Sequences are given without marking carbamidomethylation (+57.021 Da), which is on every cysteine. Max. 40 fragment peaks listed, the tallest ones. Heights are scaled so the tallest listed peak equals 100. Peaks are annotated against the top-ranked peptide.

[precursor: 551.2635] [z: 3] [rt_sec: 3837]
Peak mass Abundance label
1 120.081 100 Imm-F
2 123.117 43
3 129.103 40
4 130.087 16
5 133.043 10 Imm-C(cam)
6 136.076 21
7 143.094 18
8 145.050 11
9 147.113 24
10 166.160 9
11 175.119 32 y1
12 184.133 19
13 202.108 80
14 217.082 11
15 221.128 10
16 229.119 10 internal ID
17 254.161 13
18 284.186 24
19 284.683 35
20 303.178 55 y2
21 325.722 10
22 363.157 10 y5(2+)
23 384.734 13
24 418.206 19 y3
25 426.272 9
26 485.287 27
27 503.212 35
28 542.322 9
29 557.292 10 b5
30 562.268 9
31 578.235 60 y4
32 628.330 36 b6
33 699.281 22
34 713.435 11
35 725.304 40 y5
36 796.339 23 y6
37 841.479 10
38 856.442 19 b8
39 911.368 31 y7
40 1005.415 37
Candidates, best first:
* DKIEAAIDAFCDQR [0.98]
Modifications: only the fixed ones; Formula: C69H110N20O25S; Calculated monoisotopic mass: 1650.7672 Da; Mass error: +0.9 ppm; Bonds covered: 9 of 13; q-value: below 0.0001; Observed mass: 1650.769 Da; Order not shown by the fragments: D1-A5

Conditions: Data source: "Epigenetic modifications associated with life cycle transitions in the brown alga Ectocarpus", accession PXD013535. The biological source of the sample is Ectocarpus siliculosus. Recorded for this sample: strain: Ec32; material: histones from isolated nuclei; extract: acid-extracted histones, SDS-PAGE gel band, protease digest. The digest was prepared with trypsin. Instrument used: Q Exactive HF-X. Fragmentation used: HCD.